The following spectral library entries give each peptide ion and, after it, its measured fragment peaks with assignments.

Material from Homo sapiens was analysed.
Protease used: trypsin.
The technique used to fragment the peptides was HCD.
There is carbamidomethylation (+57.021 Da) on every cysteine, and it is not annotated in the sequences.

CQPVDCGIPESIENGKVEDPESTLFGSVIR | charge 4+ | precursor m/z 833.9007
120.081,21 imm. F
129.102,17
133.043,11 a1
157.134,7
169.133,9
173.128,6 internal-SI-CO
175.119,21 y1
178.064,20
181.061,7
185.128,6
199.108,32 internal-PE-CO
201.087,46
201.123,6 internal-SI
226.118,6 internal-QP
227.102,50 internal-PE
229.082,44
271.176,5 y2-NH3
272.069,6 b2-NH3
279.097,5
288.203,7 y2
289.096,29 b2
296.124,19 internal-PES-H2O
307.143,10
312.155,16 internal-PVD
314.134,23 internal-PES
314.171,6
333.086,6 internal-DCG
335.136,7
341.145,48
343.198,11
363.646,6
392.180,6
409.208,8
426.235,15
427.225,5
438.199,5
454.229,13
459.268,6
474.304,10 y4
485.217,11 b4
528.279,6
529.204,14 internal-PVDCG
531.325,51 y5
556.263,8 internal-PESIE
595.310,6
600.242,6 b5
614.297,16
642.290,17 internal-PVDCGI
649.332,6
678.392,100 y6
772.346,6
791.477,22 y7
804.879,5
817.294,20 b7
853.408,45
892.523,14 y8
930.379,21 b8
979.557,22 y9
1050.512,5
1111.507,6
1198.558,18
1202.110,7 y22++
1205.653,37 y11
1449.725,6 y13
Reliability: firm

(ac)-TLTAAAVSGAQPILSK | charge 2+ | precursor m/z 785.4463
101.071,12 imm. Q
119.081,7
120.081,8
129.102,19 y1-H2O
130.086,9 y1-NH3
136.075,38
147.112,21 y1
169.096,9
171.113,3 internal-AV
173.092,7 internal-TA
175.119,10
176.019,6
178.052,18
179.037,6
183.149,15 internal-PI-CO
185.128,9
189.125,5
197.128,15 internal-LT-H2O
201.123,4 internal-LS
210.025,35
211.009,3
211.144,16 internal-PI
212.040,6
215.138,6 internal-LT
227.175,8 internal-IL
230.112,7
233.127,7
234.144,31 y2
239.138,30 b2-H2O
242.148,3 internal-AAV
244.128,10 internal-TAA
244.165,7
257.149,7 b2
294.180,6
312.190,6
314.171,12
315.165,8 internal-TAAA
324.227,12 internal-PIL
332.160,6
340.186,83 b3-H2O
340.258,6
344.155,9 internal-SGAQ
347.228,29 y3
358.196,30 b3
411.221,100 b4-H2O
429.233,65 b4
482.259,8 b5-H2O
500.270,98 b5
554.290,6
557.364,77 y5
571.307,55 b6
578.302,4
667.383,7
668.397,11 y6-NH3
670.368,10 b7
756.456,9 y7
813.476,25 y8
873.489,6
900.512,41 y9
999.581,20 y10
1035.427,7
1070.614,22 y11
1086.544,6
1141.647,11 y12
Reliability: firm